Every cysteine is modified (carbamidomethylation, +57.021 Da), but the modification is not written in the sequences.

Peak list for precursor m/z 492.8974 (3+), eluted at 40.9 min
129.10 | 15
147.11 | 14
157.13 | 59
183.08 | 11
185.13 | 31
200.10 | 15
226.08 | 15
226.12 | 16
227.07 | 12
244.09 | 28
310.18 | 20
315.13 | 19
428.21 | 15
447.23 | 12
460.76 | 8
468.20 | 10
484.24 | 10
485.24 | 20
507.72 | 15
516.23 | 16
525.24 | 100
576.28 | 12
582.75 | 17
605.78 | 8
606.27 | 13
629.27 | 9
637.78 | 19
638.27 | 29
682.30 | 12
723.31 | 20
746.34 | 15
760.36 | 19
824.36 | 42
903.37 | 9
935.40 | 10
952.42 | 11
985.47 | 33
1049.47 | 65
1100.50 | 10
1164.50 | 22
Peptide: LAQDPQTM(+15.99)EHYK (confidence 99%)
Modifications: oxidation on M8
Calculated mass: 1475.6715 Da
Precursor mass error: -0.7 ppm
Share of listed intensity explained: 83%
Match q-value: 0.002
Organism: Saccharomyces cerevisiae
Measured neutral mass: 1475.670 Da
Peak identities:
mz,ion
129.10,y1-18
147.11,y1
157.13,a2
185.13,b2
200.10,int AQ
226.12,int PQ
244.09,int QD
310.18,y2
315.13,int AQD
428.21,b4
447.23,y3
468.20,y7-17(2+)
516.23,y8-18(2+)
525.24,y8(2+)
576.28,y4
582.75,y9(2+)
637.78,y10-18(2+)
638.27,y10-17(2+)
682.30,y11(2+)
723.31,y5
760.36,y6-64
824.36,y6
935.40,y7-17
952.42,y7
985.47,y8-64
1049.47,y8
1100.50,y9-64
1164.50,y9

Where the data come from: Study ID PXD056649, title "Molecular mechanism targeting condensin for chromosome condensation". The material is from Saccharomyces cerevisiae. Sample conditions: material: recombinant full-length Sgo1 with condensin holo-complex; treatment: BS3 crosslinking; extract: gel band, GluC then trypsin digest. Protease used: trypsin. Instrument of acquisition: Orbitrap Fusion Lumos.